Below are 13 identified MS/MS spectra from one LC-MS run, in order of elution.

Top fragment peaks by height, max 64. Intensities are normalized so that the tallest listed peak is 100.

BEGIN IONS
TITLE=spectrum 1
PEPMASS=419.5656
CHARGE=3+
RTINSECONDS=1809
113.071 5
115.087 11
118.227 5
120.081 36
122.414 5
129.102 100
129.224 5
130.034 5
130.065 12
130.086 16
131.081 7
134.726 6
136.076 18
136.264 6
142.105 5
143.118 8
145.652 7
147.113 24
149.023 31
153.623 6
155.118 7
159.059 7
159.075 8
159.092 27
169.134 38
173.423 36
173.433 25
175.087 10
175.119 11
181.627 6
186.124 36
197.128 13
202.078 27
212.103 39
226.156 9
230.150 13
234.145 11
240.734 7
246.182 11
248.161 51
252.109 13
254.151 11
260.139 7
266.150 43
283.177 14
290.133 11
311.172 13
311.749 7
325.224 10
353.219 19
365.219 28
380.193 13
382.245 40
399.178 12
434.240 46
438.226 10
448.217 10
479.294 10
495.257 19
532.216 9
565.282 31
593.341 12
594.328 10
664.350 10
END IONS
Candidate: GKPVPNVMWTK
Estimated confidence: high
Molecular formula: C58H93N15O14S; Monoisotopic mass: 1255.6747 Da; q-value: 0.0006; Residues whose order the peaks leave open: G1-K2
Explained peaks:
- y1-H2O, 129.102
- y2, 248.161
- y3, 434.240
- b3-NH3, 266.150
- b4, 382.245
- b2, 186.124
- y4, 565.282
- b4-NH3, 365.219
- Imm-W, 159.092
- y1, 147.113
- y1-NH3, 130.086
- b3, 283.177
- y2-H2O, 230.150
- int VPN, 311.172
- b6, 593.341
- y5, 664.350
- int KPV, 325.224
- y7++, 438.226
- b5, 479.294

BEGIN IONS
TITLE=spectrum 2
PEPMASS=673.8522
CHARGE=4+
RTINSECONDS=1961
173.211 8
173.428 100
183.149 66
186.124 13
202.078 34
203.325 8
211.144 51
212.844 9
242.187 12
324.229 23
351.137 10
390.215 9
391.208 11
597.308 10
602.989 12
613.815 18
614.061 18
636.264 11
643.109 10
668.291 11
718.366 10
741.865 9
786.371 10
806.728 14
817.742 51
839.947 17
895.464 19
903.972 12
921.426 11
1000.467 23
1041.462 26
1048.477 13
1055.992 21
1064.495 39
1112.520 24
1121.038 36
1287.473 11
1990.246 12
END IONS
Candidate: IKPLLQSAETEKELANMKENYDK
Estimated confidence: fairly high
Molecular formula: C117H194N30O40S; Monoisotopic mass: 2691.3789 Da; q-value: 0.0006; Residues whose order the peaks leave open: I1-K2, P3-L4, S7-A8, E9-E11, K12-L14, N16-K18, E19-K23
Explained peaks:
- y21+++, 817.742
- y18++, 1064.495
- y19++, 1121.038
- y8, 1041.462
- y9, 1112.520
- int PLL, 324.229
- y17++, 1000.467
- y18-NH3++, 1055.992
- b2, 242.187
- y15++, 921.426
- y5, 668.291
- y12++, 741.865

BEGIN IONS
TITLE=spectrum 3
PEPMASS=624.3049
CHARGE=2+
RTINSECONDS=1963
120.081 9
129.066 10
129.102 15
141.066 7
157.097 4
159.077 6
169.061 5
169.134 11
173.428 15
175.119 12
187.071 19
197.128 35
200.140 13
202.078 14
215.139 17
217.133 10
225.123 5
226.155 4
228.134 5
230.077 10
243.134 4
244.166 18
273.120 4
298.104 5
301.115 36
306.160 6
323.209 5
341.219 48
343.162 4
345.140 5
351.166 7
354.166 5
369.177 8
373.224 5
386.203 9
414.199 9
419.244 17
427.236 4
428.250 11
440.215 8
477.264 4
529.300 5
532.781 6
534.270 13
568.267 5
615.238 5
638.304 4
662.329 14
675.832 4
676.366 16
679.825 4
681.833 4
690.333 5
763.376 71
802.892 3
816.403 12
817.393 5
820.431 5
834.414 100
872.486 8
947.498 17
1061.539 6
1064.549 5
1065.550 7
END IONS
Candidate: ADNLATQDLMR
Estimated confidence: high
Molecular formula: C50H86N16O19S; Monoisotopic mass: 1246.5976 Da; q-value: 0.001; Residues whose order the peaks leave open: A1-D2
Explained peaks:
- y7, 834.414
- y6, 763.376
- b3, 301.115
- b2, 187.071
- y3, 419.244
- y8, 947.498
- y5, 662.329
- y4, 534.270
- int NL-CO, 200.140
- y7-H2O, 816.403
- y1, 175.119
- int DN, 230.077
- a4, 386.203
- b4, 414.199
- a2, 159.077
- y2, 306.160
- y9, 1061.539
- b6-H2O, 568.267
- y7-NH3, 817.393
- int TQD, 345.140
- b2-H2O, 169.061
- int NL, 228.134
- a3, 273.120
- int DNL, 343.162

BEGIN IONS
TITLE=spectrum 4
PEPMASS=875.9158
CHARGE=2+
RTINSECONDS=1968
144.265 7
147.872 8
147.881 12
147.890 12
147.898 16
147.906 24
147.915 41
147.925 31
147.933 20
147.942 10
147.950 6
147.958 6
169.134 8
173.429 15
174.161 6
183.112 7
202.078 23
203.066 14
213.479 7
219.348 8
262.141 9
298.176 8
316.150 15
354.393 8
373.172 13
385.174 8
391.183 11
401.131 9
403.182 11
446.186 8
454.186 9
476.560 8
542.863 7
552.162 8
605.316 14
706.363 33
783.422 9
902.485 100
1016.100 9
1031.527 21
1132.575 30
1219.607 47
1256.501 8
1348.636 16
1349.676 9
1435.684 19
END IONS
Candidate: SDLSESTEPVTTIEDK
Estimated confidence: high
Molecular formula: C72H119N17O33; Monoisotopic mass: 1749.8156 Da; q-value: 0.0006; Residues whose order the peaks leave open: S1-D2, P9-V10, T12-I13, D15-K16
Explained peaks:
- y8, 902.485
- y11, 1219.607
- y6, 706.363
- y10, 1132.575
- y9, 1031.527
- y13, 1435.684
- b3, 316.150
- y5, 605.316
- b2, 203.066
- y3-H2O, 373.172
- b4, 403.182
- y3, 391.183
- y2, 262.141
- int PVT, 298.176
- b4-H2O, 385.174

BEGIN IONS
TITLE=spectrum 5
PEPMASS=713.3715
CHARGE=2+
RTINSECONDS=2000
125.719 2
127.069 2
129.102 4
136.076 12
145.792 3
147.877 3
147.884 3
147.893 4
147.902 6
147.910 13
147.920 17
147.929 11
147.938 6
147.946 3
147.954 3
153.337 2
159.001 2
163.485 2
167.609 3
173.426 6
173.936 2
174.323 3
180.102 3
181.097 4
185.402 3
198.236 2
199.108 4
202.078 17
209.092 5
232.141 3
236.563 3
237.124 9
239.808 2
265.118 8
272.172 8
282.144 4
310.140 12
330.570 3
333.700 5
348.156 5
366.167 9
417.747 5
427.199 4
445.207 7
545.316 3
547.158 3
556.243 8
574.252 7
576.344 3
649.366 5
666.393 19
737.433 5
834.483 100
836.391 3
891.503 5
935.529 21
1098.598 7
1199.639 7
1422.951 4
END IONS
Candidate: EPTYTPAPPSIPR
Estimated confidence: high
Molecular formula: C65H100N16O20; Monoisotopic mass: 1424.7300 Da; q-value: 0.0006; Residues whose order the peaks leave open: E1-P2, P8-I11, P12-R13
Explained peaks:
- y8, 834.483
- y9, 935.529
- y6, 666.393
- Imm-Y, 136.076
- b3-H2O, 310.140
- int TYT, 366.167
- int TY-CO, 237.124
- int TY, 265.118
- y2, 272.172
- b5-H2O, 574.252
- y10, 1098.598
- y11, 1199.639
- int TYT-H2O, 348.156
- y6++, 333.700
- y7, 737.433
- b2-H2O, 209.092
- y6-NH3, 649.366
- y8++, 417.747
- a2, 199.108
- int PPS, 282.144

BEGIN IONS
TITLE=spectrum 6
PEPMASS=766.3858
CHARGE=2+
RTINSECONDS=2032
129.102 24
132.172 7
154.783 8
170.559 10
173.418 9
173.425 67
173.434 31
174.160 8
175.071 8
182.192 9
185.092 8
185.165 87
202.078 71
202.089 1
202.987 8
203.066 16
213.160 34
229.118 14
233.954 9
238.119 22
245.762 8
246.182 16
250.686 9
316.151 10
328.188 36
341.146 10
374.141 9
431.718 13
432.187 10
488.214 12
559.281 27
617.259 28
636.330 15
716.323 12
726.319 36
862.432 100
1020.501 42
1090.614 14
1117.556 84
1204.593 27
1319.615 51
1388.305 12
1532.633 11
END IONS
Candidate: VLDSPSAPENFEVK
Estimated confidence: high
Molecular formula: C68H106N16O24; Monoisotopic mass: 1530.7566 Da; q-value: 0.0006; Residues whose order the peaks leave open: V1-L2, S6-A7, P8-E9, N10-E12, V13-K14
Explained peaks:
- y7, 862.432
- a2, 185.165
- y10, 1117.556
- y12, 1319.615
- y9, 1020.501
- b3, 328.188
- b2, 213.160
- int PENFE, 617.259
- y11, 1204.593
- y10++, 559.281
- y1-H2O, 129.102
- y2, 246.182
- int DS, 203.066
- y5, 636.330
- int LD, 229.118
- y7++, 431.718
- int PENF, 488.214
- int PENFEV, 716.323
- int PEN, 341.146
- int LDS, 316.151
- int DS-CO, 175.071
- int SP, 185.092

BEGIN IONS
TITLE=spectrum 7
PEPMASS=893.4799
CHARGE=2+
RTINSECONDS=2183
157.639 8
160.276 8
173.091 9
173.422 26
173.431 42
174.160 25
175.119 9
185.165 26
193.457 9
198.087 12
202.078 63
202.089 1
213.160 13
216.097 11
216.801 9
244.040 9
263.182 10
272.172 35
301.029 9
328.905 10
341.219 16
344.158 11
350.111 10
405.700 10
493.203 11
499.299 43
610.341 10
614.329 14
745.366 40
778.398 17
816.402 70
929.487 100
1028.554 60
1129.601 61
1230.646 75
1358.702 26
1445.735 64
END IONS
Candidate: LVQSQTTVLAMDQVPR
Estimated confidence: high
Molecular formula: C76H132N22O25S; Monoisotopic mass: 1784.9455 Da; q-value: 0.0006; Residues whose order the peaks leave open: L1-V2, Q13-V14
Explained peaks:
- y8, 929.487
- y11, 1230.646
- y7, 816.402
- y13, 1445.735
- y10, 1129.601
- y9, 1028.554
- y4, 499.299
- y6, 745.366
- y2, 272.172
- y12, 1358.702
- a2, 185.165
- y14-H2O++, 778.398
- b3, 341.219
- y5, 614.329
- b2, 213.160
- int QS-H2O, 198.087
- int QSQ, 344.158
- int QS, 216.097
- y1, 175.119

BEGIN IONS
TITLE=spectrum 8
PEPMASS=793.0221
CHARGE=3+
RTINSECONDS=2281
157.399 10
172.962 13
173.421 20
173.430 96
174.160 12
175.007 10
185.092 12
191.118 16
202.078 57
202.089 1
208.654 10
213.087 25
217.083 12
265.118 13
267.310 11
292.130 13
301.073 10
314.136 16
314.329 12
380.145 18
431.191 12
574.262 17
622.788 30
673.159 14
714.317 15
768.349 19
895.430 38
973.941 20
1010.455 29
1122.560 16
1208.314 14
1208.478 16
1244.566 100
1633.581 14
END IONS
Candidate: AFPDTYFYQPHDSETAQGFR
Estimated confidence: fairly high
Molecular formula: C109H145N27O34; Monoisotopic mass: 2376.0447 Da; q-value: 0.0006; Residues whose order the peaks leave open: A1-D4, T5-F7, Y8-Q9, S13-R20
Explained peaks:
- y11, 1244.566
- y8, 895.430
- y11++, 622.788
- y9, 1010.455
- y16++, 973.941
- y13++, 768.349
- int DTY, 380.145
- y10++, 574.262
- a2, 191.118
- int PDT, 314.136
- b4, 431.191

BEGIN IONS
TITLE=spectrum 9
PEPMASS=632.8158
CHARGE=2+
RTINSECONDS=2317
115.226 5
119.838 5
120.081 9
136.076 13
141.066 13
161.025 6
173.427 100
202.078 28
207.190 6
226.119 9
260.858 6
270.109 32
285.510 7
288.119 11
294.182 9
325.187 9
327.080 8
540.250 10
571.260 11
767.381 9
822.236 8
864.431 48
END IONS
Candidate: ASELPGAVMDFK
Estimated confidence: fairly high
Molecular formula: C56H89N13O18S; Monoisotopic mass: 1263.6169 Da; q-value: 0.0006; Residues whose order the peaks leave open: A1-E3, G6-V8, M9-D10, F11-K12
Explained peaks:
- y8, 864.431
- b3-H2O, 270.109
- b2-H2O, 141.066
- b3, 288.119
- int PGAVMD, 571.260
- y4, 540.250
- Imm-F, 120.081
- int PGAV, 325.187
- int PGA, 226.119
- y7, 767.381
- y2, 294.182

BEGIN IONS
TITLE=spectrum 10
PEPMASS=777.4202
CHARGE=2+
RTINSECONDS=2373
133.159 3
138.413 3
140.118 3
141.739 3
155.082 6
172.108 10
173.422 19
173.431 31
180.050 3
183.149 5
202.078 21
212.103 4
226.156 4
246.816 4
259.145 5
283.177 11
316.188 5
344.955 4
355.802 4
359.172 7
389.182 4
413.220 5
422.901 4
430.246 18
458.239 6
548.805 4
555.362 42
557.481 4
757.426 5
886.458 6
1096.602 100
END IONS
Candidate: FGPGVPLESDPVIAR
Estimated confidence: fairly high
Molecular formula: C71H112N18O21; Monoisotopic mass: 1552.8249 Da; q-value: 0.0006; Residues whose order the peaks leave open: F1-G4, P6-L7, S9-D10, P11-R15
Explained peaks:
- y10, 1096.602
- y5, 555.362
- a5, 430.246
- b4, 359.172
- y8, 886.458
- int GP, 155.082
- b5, 458.239
- y7, 757.426
- y10++, 548.805
- int GPG, 212.103

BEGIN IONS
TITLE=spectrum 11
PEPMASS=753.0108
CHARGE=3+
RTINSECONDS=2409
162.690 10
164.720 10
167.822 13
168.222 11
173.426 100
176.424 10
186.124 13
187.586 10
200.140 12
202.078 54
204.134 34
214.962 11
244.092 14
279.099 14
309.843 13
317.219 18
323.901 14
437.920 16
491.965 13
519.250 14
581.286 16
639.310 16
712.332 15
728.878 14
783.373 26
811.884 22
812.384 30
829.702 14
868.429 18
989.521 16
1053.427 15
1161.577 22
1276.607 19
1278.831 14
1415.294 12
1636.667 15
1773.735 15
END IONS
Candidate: GGEYDLGAAFDGDGDRNMVLGK
Estimated confidence: fairly high
Molecular formula: C95H145N27O35S; Monoisotopic mass: 2256.0117 Da; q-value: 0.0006; Residues whose order the peaks leave open: G1-E3, Y4-D5, G12-D13, G14-V19, G21-K22
Explained peaks:
- y2, 204.134
- y16++ isotope, 812.384
- y15++, 783.373
- y16++, 811.884
- y11, 1161.577
- y12, 1276.607
- y17++, 868.429
- y3, 317.219
- y9, 989.521
- y11++, 581.286
- y13++, 712.332
- b3, 244.092
- y2-H2O, 186.124

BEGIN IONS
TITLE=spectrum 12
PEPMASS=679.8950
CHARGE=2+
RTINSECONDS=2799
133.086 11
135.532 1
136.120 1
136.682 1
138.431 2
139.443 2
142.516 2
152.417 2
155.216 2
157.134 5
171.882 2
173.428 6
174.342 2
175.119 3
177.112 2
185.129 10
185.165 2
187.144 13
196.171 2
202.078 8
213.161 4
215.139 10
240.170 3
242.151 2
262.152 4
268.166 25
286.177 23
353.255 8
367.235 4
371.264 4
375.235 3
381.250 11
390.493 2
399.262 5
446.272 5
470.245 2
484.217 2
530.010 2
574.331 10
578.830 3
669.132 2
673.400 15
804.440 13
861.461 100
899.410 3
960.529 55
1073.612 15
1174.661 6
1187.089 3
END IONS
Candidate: LATLVGMVQALSR
Estimated confidence: high
Molecular formula: C59H107N17O17S; Monoisotopic mass: 1357.7752 Da; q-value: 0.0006; Residues whose order the peaks leave open: L1-A2
Explained peaks:
- y8, 861.461
- y9, 960.529
- b3-H2O, 268.166
- b3, 286.177
- y6, 673.400
- y10, 1073.612
- int TL-CO, 187.144
- y7, 804.440
- b4-H2O, 381.250
- y5, 574.331
- b2, 185.129
- int TL, 215.139
- y11, 1174.661
- y4, 446.272
- a2, 157.134
- b4, 399.262
- a4, 371.264
- int LV, 213.161
- y2, 262.152
- y11-H2O++, 578.830
- y1, 175.119
- y3, 375.235
- int LV-CO, 185.165

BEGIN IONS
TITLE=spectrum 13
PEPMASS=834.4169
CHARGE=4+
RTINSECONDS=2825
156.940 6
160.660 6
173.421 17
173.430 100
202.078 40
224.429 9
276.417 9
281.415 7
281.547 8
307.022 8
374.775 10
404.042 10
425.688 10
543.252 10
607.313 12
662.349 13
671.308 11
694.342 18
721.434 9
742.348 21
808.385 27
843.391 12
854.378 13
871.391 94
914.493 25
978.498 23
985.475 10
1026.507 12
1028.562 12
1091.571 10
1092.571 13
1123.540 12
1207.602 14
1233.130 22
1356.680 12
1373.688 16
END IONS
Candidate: QREEQAEPDGTEVADKIAYLLGLNSAEM(ox)LK
Estimated confidence: fairly high
Molecular formula: C142H232N38O52S; Monoisotopic mass: 3333.6399 Da; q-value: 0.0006; Residues whose order the peaks leave open: Q1-E4, P8-L20, A26-K30
Explained peaks:
- b7, 871.391
- y7, 808.385
- y9-CH4SO, 914.493
- y9, 978.498
- b6, 742.348
- y6, 694.342
- b22++, 1207.602
- y10 isotope, 1092.571
- b7-NH3, 854.378
- y5, 607.313
- a7, 843.391
- b5, 671.308
- y10, 1091.571
- b4, 543.252

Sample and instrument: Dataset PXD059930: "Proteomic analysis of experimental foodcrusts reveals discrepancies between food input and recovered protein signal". Salmon, beef fat and beetroot were mixed in 20% steps (21 mixtures), cooked repeatedly in ceramic vessels and the charred foodcrust was sampled after the 1st, 5th and 9th cooking and after 52 days of burial. Proteomics tested how well the recovered proteins reflect the food input. This deposit holds a few food reference runs and a foodcrust run. The digest was prepared with trypsin. Instrument used: Orbitrap Fusion. Fragmentation used: HCD.